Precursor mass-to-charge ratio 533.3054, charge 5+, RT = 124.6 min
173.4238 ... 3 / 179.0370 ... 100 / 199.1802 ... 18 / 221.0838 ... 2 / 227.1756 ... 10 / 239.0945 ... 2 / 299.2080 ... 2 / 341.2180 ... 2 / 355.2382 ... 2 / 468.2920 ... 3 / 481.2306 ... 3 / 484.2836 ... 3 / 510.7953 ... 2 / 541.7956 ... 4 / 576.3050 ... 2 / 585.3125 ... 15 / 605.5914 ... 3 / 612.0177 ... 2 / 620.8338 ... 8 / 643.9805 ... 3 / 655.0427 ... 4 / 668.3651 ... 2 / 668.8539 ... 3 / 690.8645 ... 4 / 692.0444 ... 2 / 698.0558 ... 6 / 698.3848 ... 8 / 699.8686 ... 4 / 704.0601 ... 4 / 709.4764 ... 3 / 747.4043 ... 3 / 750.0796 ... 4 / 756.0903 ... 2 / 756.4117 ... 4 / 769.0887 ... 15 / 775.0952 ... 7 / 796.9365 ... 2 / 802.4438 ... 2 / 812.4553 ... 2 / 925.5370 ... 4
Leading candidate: LLIGGVEELKVLGTASDEELKAHLK
Est. probability: 0.99
Other candidates: none in contention
PTMs: none; Calculated mass: 2661.4953 Da; Precursor error: -1.7 ppm; Backbone bonds with an ion: 12 of 24; Observed mass: 2661.491 Da; Order not fixed by the main ion series: G4-V6, E7-V11, G13-T14, L20-K21, H23-K25
Peak identities:
199.1802 a2+
227.1756 b2+
341.2180 int. LIGG
355.2382 y6++
468.2920 y4+
484.2836 y8++
541.7956 y9++
576.3050 y10-H2O++
585.3125 y10++
620.8338 y11++
690.8645 y13-H2O++
699.8686 y13++
704.0601 y19+++
709.4764 y6+
747.4043 y14-H2O++
756.0903 b22+++
756.4117 y14++
775.0952 y22+++
796.9365 y15-H2O++

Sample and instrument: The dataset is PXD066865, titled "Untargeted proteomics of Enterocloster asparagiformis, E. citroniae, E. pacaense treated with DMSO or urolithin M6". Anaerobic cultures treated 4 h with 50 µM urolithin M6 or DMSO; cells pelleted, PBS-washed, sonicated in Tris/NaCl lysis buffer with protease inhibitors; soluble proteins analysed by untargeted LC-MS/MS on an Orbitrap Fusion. Recorded for this sample: material: cell lysate; treatment: vehicle (DMSO); time: 4 h. Enzymatic digestion was performed using trypsin. Recorded on Orbitrap Fusion.